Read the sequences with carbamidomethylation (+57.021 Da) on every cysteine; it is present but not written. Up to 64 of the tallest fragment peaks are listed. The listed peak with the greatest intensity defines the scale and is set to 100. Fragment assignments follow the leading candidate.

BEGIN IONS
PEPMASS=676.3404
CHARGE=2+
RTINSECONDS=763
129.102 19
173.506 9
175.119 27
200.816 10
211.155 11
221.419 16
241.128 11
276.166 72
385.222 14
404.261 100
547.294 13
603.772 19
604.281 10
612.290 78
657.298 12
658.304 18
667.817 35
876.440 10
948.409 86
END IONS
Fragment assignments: y3 = 404.261 | b3 = 385.222 | b8 = 948.409 | y1-H2O = 129.102 | prec-NH3 2+ = 667.817
First choice: RVEGNNYDTRK - 0.60

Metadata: The study's record names Streptococcus pneumoniae TIGR4 and Streptococcus pneumoniae D39. Sample details: strain: TIGR4; genotype: wild type; material: cell lysate; extract: size-exclusion fractions 4-5, >10 kDa, SDS-PAGE band. Digestion protease: trypsin. The spectra were recorded on Q Exactive HF.